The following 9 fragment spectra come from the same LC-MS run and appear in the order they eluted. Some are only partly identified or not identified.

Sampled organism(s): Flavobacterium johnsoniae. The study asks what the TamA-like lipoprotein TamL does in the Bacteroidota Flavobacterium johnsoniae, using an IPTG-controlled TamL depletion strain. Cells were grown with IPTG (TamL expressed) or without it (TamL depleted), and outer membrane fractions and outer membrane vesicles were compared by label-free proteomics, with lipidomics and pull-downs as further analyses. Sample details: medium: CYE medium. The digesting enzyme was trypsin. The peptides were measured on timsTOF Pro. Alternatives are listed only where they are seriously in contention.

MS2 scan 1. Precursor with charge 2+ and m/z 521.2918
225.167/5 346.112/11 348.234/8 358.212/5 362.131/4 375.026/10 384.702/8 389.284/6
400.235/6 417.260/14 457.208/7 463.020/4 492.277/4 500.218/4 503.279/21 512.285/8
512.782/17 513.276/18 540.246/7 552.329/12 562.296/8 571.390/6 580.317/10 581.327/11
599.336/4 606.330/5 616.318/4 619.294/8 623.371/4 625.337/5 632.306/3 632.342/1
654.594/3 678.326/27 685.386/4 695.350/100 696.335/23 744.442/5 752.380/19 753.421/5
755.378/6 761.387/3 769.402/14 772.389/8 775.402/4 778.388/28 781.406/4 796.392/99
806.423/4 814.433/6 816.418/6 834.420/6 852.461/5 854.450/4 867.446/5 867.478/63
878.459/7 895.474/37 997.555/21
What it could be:
1) RLFYDTVK (confident)
Molecular formula: C49H76N12O13
Backbone bonds with an ion: 6 of 7
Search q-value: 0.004
Observed mass: 1040.569 Da
Stretches of unproven order: R1-L2
Explained peaks: 695.350 is b(5), 796.392 is b(6), 895.474 is b(7), 778.388 is b(6)-H2O, 678.326 is b(5)-NH3, 512.782 is prec-NH3++, 417.260 is b(3), 552.329 is a(4), 580.317 is b(4), 772.389 is y(6), 512.285 is prec-H2O++, 400.235 is b(3)-NH3, 867.446 is y(7)-H2O

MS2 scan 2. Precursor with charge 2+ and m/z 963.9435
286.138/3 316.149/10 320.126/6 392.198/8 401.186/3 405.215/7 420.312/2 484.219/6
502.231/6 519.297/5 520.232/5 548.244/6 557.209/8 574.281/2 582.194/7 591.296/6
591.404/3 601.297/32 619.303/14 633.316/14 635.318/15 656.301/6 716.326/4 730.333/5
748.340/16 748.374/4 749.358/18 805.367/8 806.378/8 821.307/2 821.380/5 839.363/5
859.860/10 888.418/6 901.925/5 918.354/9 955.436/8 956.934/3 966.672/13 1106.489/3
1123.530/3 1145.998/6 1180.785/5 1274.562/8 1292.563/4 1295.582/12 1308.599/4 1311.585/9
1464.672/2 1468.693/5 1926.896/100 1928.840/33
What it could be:
1) TVDFGVEGC[Carbamidomethyl]TLDN[Deamidated]GNTVK (leaning)
2) TVDFGVEGC[Carbamidomethyl]TLDNGN[Deamidated]TVK (doubtful)
Localization is not certain.
Taxon: Flavobacterium johnsoniae
Observed mass: 1925.872 Da
Explained peaks under the best match: 601.297 is b(6)-H2O, 748.340 is b(7), 619.303 is b(6), 633.316 is y(6), 316.149 is b(3), 955.436 is prec-NH3++, 806.378 is y(15)++, 805.367 is b(8), 502.231 is b(5)-H2O, 730.333 is b(7)-H2O, 520.232 is b(5), 1308.599 is y(12), 286.138 is internal GVE, 1464.672 is y(14)

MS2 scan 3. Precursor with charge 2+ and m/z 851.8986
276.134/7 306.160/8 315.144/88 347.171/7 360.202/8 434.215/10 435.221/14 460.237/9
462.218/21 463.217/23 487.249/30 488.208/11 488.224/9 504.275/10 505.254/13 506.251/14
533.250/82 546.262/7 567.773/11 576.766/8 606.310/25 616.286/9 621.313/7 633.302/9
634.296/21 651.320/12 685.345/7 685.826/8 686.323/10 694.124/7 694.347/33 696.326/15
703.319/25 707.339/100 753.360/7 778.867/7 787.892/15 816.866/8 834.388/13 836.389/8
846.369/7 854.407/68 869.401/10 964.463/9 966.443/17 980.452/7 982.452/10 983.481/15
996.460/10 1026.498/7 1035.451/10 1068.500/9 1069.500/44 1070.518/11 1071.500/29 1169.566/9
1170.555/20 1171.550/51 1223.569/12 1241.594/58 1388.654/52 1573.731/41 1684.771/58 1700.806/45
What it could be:
1) GAWFATSQFGYQ[Ammonia-loss]QTK (doubtful)
2) GAWFATSQFGYQQ[Ammonia-loss]TK (doubtful)
Localization is not certain.
Observed mass: 1701.783 Da
Explained peaks under the best match: 707.339 is y(6), 315.144 is b(3), 533.250 is b(5), 854.407 is y(7), 1241.594 is y(11), 1388.654 is y(12), 1069.500 is y(9), 487.249 is y(4), 703.319 is b(7)-H2O, 462.218 is b(4), 634.296 is b(6), 1170.555 is y(10), 505.254 is a(5), 1223.569 is y(11)-H2O, 982.452 is y(8), 996.460 is b(9), 1035.451 is b(10)-H2O, 686.323 is y(12)-NH3++, 616.286 is b(6)-H2O, 964.463 is y(8)-H2O, 685.826 is y(12)-H2O++, 836.389 is y(7)-H2O, 576.766 is y(10)-H2O++, 276.134 is internal QF, 778.867 is y(13)-H2O++

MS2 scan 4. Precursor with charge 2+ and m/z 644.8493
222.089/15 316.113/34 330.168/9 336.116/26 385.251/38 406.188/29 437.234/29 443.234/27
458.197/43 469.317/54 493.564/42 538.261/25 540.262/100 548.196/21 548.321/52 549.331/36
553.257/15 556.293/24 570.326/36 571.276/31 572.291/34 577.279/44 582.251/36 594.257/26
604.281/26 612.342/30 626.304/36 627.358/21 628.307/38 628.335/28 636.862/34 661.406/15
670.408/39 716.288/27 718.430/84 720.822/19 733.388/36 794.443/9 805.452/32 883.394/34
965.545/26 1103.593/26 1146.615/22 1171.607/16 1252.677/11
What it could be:
1) AAAN[Deamidated]ELGLPLYR (leaning)
Observed mass: 1287.684 Da
Explained peaks: 718.430 is y(6), 548.321 is y(4), 458.197 is b(5), 628.307 is b(7), 571.276 is b(6), 1146.615 is y(10), 661.406 is y(5), 553.257 is b(6)-H2O

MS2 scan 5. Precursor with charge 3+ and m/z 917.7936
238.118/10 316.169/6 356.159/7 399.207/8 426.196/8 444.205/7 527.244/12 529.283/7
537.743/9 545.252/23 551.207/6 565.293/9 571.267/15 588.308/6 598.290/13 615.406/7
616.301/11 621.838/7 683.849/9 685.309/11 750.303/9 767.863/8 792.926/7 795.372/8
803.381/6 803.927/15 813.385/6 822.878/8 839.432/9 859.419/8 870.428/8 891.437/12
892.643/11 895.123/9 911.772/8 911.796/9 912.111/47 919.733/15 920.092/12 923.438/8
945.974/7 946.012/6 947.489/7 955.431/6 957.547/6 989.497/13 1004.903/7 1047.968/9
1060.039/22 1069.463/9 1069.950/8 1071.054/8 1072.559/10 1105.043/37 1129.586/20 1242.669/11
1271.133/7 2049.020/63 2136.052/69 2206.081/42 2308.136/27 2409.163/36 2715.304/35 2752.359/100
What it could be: none found
Observed mass: 2750.359 Da

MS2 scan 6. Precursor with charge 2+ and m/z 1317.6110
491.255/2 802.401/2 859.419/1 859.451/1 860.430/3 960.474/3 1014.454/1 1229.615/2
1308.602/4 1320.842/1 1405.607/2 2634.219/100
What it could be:
1) SMSGYVFELYNNPATTGPDVTTGGR (fairly confident)
Molecular formula: C114H172N30O40S
Backbone bonds with an ion: 6 of 24
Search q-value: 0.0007
Observed mass: 2633.207 Da
Stretches of unproven order: S1-L9, Y10-N12, P13-T15, P18-V20, T21-R25
Explained peaks: 2634.219 is prec, 1308.602 is prec-H2O++, 960.474 is y(10), 802.401 is y(8), 1405.607 is b(12), 491.255 is y(5), 1229.615 is y(13), 1014.454 is b(9), 859.419 is y(9)

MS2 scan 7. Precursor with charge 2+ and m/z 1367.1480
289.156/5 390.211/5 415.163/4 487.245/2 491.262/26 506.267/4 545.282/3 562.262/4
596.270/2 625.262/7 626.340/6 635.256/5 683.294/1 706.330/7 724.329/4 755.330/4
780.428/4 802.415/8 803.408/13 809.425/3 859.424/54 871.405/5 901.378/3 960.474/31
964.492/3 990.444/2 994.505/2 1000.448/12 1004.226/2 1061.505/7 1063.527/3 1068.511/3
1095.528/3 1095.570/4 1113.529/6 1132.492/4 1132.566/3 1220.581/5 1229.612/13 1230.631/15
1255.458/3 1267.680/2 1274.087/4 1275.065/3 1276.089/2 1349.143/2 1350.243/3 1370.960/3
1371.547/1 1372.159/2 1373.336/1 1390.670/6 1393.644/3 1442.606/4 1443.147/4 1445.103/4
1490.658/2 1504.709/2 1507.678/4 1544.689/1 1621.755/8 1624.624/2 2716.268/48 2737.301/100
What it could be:
1) VSMSGYVFELYNNPATTGPDVTTGGR (confident)
Molecular formula: C119H181N31O41S
Backbone bonds with an ion: 15 of 25
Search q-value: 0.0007
Observed mass: 2732.281 Da
Stretches of unproven order: V1-S2, M3-Y6, Y11-N13, P19-V21, G24-R26
Explained peaks: 859.424 is y(9), 960.474 is y(10), 491.262 is y(5), 1229.612 is y(13), 1000.448 is b(9), 802.415 is y(8), 706.330 is b(7)-H2O, 1061.505 is y(11), 625.262 is b(6), 1113.529 is b(10), 289.156 is y(3), 871.405 is b(8), 390.211 is y(4), 1274.087 is y(24)++, 724.329 is b(7), 1095.528 is b(10)-H2O, 1132.566 is y(12)

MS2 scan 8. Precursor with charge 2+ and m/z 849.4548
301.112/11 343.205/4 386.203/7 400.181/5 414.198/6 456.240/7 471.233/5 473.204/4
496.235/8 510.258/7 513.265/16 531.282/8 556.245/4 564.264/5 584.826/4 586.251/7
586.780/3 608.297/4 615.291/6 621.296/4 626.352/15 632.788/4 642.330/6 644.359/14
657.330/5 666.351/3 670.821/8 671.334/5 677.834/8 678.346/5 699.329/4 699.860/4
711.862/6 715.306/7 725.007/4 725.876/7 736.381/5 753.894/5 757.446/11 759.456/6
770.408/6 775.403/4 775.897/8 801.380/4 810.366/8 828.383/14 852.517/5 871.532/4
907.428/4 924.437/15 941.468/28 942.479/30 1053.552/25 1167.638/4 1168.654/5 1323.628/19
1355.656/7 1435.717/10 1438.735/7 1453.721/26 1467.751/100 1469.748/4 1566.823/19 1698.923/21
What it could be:
1) GGKDDQNLILLDNAVL (confident)
Molecular formula: C73H124N20O26
Backbone bonds with an ion: 8 of 15
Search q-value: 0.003
Taxon: Flavobacterium johnsoniae
Observed mass: 1696.895 Da
Stretches of unproven order: G1-D5, Q6-N7, D12-A14
Explained peaks: 1467.751 is b(14), 942.479 is b(9) isotope, 941.468 is b(9), 1566.823 is b(15), 513.265 is y(5)-H2O, 924.437 is b(9)-NH3, 626.352 is y(6)-H2O, 644.359 is y(6), 828.383 is b(8), 301.112 is internal DNA, 757.446 is y(7), 810.366 is b(8)-H2O, 531.282 is y(5), 725.876 is b(14)-NH3++, 1438.735 is y(13)-NH3, 715.306 is b(7), 414.198 is internal LDNA, 400.181 is internal DNAV, 471.233 is b(9)++, 852.517 is y(8)-H2O, 775.403 is b(15)-NH3++, 473.204 is b(5), 1167.638 is b(11)

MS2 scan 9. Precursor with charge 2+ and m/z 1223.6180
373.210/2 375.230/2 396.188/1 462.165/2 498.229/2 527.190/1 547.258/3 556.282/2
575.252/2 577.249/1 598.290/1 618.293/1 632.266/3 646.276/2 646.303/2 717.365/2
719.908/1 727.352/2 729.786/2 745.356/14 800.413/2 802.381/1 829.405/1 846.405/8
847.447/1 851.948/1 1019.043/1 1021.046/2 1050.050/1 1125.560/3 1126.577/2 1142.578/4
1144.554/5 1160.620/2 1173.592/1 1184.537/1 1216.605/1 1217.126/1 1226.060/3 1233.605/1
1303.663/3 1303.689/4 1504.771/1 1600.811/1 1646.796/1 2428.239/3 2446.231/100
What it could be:
1) TDMGGIAVTPSIPEVQQEFASLR (fairly confident)
Molecular formula: C106H172N28O36S
Backbone bonds with an ion: 8 of 22
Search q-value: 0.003
Taxon: Flavobacterium johnsoniae
Observed mass: 2445.221 Da
Stretches of unproven order: T1-M3, P10-I12, P13-A20, S21-R23
Explained peaks: 2446.231 is prec, 745.356 is b(8), 846.405 is b(9), 1125.560 is b(12)-H2O, 1303.663 is y(11), 575.252 is b(6), 375.230 is y(3), 646.276 is b(7), 727.352 is b(8)-H2O, 462.165 is b(5), 1050.050 is y(20)++, 618.293 is a(7), 1600.811 is y(14)